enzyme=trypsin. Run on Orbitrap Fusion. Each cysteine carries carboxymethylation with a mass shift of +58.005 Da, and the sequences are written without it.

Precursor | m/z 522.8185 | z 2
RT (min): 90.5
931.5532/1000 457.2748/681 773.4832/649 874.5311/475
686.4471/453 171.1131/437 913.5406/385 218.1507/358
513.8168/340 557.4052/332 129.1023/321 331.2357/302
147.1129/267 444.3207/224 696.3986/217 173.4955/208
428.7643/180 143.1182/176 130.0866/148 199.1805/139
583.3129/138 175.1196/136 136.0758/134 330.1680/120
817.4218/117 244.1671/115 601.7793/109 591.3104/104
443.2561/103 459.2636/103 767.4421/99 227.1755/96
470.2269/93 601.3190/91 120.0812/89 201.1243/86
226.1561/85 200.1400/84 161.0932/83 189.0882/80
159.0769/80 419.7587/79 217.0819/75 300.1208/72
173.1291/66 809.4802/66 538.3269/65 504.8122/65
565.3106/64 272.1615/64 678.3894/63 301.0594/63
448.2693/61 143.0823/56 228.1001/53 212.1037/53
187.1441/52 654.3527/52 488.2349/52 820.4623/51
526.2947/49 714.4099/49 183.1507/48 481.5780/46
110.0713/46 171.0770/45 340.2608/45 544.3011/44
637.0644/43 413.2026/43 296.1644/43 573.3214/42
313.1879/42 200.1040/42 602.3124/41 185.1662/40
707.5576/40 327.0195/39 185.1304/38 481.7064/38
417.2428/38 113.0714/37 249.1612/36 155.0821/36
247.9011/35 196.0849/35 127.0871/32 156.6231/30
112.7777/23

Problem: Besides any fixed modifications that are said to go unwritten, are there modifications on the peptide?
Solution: No.

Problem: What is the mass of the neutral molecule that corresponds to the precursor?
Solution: 1043.622 Da, from (m/z − 1.00728) × 2.

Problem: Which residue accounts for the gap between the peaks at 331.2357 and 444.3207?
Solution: Gap 113.0850: leucine or isoleucine (L/I), residue mass 113.0841.

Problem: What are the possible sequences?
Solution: LGTSELLLAK [99%]

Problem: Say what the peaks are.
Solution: 129.1023 is y1-H2O, 130.0866 is y1-NH3, 143.1182 is a2, 147.1129 is y1, 159.0769 is internal GT, 161.0932 is internal TS-CO, 171.0770 is internal TS-H2O, 171.1131 is b2, 185.1304 is internal LA, 189.0882 is internal TS, 199.1805 is internal LL-CO, 200.1400 is y2-H2O, 201.1243 is y2-NH3, 217.0819 is internal SE, 218.1507 is y2, 227.1755 is internal LL, 244.1671 is a3, 272.1615 is b3, 330.1680 is internal SEL, 331.2357 is y3, 340.2608 is internal LLL, 428.7643 is y8-H2O²⁺, 444.3207 is y4, 457.2748 is y9-H2O²⁺, 470.2269 is b5-H2O, 488.2349 is b5, 513.8168 is parent-H2O²⁺, 557.4052 is y5, 583.3129 is b6-H2O, 601.3190 is b6, 686.4471 is y6, 696.3986 is b7-H2O, 714.4099 is b7, 773.4832 is y7, 809.4802 is b8-H2O, 874.5311 is y8, 913.5406 is y9-H2O, 931.5532 is y9

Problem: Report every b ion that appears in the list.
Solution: b2, b3, b5, b6 and b7.